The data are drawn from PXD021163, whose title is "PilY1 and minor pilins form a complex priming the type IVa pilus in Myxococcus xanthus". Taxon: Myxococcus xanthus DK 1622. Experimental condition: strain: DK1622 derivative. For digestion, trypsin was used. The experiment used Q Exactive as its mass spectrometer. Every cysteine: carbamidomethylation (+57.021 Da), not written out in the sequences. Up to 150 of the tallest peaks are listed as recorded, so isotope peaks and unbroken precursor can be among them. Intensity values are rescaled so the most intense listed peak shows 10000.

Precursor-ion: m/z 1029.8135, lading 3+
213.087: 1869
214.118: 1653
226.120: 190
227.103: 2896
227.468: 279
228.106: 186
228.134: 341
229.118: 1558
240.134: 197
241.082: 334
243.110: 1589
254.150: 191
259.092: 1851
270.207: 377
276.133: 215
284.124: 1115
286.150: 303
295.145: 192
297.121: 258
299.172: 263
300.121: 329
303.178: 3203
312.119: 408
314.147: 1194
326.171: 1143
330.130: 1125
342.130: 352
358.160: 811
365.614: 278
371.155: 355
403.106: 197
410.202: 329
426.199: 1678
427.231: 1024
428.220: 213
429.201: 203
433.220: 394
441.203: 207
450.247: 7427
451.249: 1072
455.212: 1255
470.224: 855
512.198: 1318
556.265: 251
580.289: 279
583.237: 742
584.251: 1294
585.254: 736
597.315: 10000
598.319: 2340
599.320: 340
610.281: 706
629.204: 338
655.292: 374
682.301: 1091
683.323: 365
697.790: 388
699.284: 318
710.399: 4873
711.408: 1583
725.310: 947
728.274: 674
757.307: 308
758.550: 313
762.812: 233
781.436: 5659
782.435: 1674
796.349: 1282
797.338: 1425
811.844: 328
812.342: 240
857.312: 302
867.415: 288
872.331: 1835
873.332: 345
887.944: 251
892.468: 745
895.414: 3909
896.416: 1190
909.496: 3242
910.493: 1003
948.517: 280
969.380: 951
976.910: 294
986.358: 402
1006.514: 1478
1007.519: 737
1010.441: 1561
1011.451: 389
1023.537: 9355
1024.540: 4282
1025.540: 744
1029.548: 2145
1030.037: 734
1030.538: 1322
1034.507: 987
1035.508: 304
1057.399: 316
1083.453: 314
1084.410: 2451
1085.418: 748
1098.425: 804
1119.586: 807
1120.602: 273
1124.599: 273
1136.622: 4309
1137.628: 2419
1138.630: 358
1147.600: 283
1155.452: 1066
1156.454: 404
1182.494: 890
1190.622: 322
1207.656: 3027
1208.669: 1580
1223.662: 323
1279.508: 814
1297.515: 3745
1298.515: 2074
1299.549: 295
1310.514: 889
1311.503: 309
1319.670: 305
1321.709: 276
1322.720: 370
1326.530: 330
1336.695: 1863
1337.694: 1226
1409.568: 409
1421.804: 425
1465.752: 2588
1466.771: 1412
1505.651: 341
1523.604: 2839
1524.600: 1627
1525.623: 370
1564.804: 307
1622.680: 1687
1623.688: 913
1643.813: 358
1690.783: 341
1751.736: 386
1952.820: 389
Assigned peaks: [(303.178, "y2+"), (450.247, "y3+"), (597.315, "y4+"), (710.399, "y5+"), (781.436, "y6+"), (909.496, "y7+"), (1023.537, "y8+"), (1136.622, "y9+"), (1207.656, "y10+"), (1336.695, "y11+"), (1465.752, "y12+"), (1564.804, "y13+"), (214.118, "b3+"), (426.199, "b5+"), (610.281, "b7+"), (725.310, "b8+"), (796.349, "b9+"), (895.414, "b10+"), (1010.441, "b11+"), (1182.494, "b13+"), (1297.515, "b14+"), (1523.604, "b16+"), (1622.680, "b17+"), (1751.736, "b18+"), (286.150, "y2-NH3+"), (433.220, "y3-NH3+"), (580.289, "y4-NH3+"), (892.468, "y7-NH3+"), (1006.514, "y8-NH3+"), (1119.586, "y9-NH3+"), (1190.622, "y10-NH3+"), (1319.670, "y11-NH3+"), (1279.508, "b14-H2O+"), (213.087, "internal PD"), (227.103, "internal PE"), (228.134, "internal IN"), (229.118, "internal EV"), (240.134, "internal AAP"), (241.082, "internal EE-H2O"), (243.110, "internal NQ"), (259.092, "internal EE"), (276.133, "internal FQ"), (284.124, "internal APD"), (295.145, "internal FF"), (299.172, "internal AIN"), (300.121, "internal DPS"), (312.119, "internal EEA-H2O"), (314.147, "internal NQA"), (326.171, "internal PEV"), (330.130, "internal EEA"), (342.130, "internal DPE"), (358.160, "internal EVE"), (371.155, "internal PSDA"), (427.231, "internal AINQ"), (429.201, "internal VEEA"), (455.212, "internal PEVE"), (470.224, "internal PSDAV"), (512.198, "internal PDPSD"), (583.237, "internal PDPSDA"), (585.254, "internal PSDAVN(deam)"), (655.292, "internal PEVEEA"), (228.106, "internal PE isotope"), (451.249, "y3+ isotope"), (598.319, "y4+ isotope"), (599.320, "y4+ 2nd isotope"), (711.408, "y5+ isotope"), (782.435, "y6+ isotope"), (896.416, "b10+ isotope"), (910.493, "y7+ isotope"), (1007.519, "y8-NH3+ isotope"), (1011.451, "b11+ isotope"), (1024.540, "y8+ isotope"), (1025.540, "y8+ 2nd isotope"), (1137.628, "y9+ isotope"), (1138.630, "y9+ 2nd isotope"), (1208.669, "y10+ isotope"), (1298.515, "b14+ isotope"), (1337.694, "y11+ isotope"), (1524.600, "b16+ isotope"), (1623.688, "b17+ isotope")]
Likeliest peptide: AAAPDPSDAVN(deam)GDDPEVEEAINQALFFQR - 98%
Elemental formula: C133H199N35O50
Calculated monoisotopic mass: 3086.4105 Da
Precursor mass error: +2.6 ppm
Share of listed intensity explained: 79%
Cleavages seen: 21 of 28
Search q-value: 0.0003
Protein match: Knr4/Smi1-like domain-containing protein (MXAN_1627, Q1DBU4)
Residues: 85-113
Measured neutral mass: 3086.419 Da